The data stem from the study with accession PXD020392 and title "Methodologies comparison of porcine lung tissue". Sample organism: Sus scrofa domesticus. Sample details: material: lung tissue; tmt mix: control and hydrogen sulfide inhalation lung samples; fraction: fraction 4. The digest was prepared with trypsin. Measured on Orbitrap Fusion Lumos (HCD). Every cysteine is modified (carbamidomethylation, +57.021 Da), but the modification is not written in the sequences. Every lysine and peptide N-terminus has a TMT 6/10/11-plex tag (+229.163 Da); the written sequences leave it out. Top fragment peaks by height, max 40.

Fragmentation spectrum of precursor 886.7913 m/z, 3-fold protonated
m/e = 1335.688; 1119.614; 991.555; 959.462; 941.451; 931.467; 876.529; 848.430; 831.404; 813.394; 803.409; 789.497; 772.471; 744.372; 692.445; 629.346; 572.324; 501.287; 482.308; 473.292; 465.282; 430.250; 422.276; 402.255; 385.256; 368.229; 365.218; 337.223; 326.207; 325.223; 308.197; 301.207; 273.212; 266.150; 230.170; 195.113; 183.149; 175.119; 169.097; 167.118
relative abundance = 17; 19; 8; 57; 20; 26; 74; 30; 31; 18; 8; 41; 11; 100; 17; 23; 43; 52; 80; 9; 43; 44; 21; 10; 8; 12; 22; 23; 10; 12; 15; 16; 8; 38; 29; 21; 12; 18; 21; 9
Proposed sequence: AEAAGDSQPPAVSEGADSPPLPPLR, probability 0.99
Mods: only the fixed ones | Chemical formula: C112[13C]4H185N30[15N]O40 | Calculated mass: 2657.3500 Da | Bond coverage: 17 of 24
Peak annotations: 167.118 is int. PP-CO; 169.097 is int. PA; 175.119 is y1; 195.113 is int. PP; 230.170 is whole tag; 266.150 is int. PPA; 273.212 is a1; 301.207 is b1; 308.197 is int. PPL; 365.218 is int. PPAV; 368.229 is y3-NH3; 385.256 is y3; 402.255 is a2; 430.250 is b2; 465.282 is y4-NH3; 473.292 is a3; 482.308 is y4; 501.287 is b3; 572.324 is b4; 629.346 is b5; 692.445 is y6; 744.372 is b6; 772.471 is y7-NH3; 789.497 is y7; 803.409 is a7; 813.394 is b7-H2O; 831.404 is b7; 876.529 is y8; 931.467 is a8; 941.451 is b8-H2O; 959.462 is b8; 991.555 is y9; 1119.614 is y11; 1335.688 is y13